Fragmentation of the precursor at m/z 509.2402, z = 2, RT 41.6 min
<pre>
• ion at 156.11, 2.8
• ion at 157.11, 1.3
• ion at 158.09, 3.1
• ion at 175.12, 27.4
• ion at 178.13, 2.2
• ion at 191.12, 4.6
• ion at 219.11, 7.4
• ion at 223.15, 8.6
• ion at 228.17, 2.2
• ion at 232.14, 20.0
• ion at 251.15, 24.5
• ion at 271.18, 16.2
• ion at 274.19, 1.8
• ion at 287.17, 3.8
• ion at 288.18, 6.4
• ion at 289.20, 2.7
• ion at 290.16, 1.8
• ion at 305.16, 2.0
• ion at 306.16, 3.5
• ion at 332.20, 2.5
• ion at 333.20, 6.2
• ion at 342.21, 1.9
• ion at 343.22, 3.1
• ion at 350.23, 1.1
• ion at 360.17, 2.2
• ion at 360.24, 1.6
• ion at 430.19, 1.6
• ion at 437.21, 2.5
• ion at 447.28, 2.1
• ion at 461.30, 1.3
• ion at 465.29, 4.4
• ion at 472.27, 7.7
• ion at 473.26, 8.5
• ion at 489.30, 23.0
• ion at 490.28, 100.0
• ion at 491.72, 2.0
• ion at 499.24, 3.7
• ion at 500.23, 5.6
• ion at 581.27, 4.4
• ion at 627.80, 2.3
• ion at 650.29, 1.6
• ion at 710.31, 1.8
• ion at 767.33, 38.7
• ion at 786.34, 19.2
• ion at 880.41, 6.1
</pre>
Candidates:
1. HLGESFDGR (99%)
PTMs: none; Precursor mass error: -1.7 ppm; Explained intensity: 43%
Interpreted peaks: 767.33 y7, 175.12 y1, 251.15 b2, 232.14 y2, 786.34 b7, 223.15 a2, 219.11 b4^2, 880.41 y8, 500.23 p-18^2, 581.27 y5, 158.09 y1-17, 437.21 b4, 710.31 y6, 290.16 b3-18, 157.11 y1-18

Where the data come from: Experimental condition: organism: acid mine drainage microbial community; material: biofilm; time: time point 0; setting: laboratory bioreactor, 40 °C, aerobic. The proteins were cleaved with trypsin. MS2 spectra: CID, acquired on LTQ Orbitrap Velos.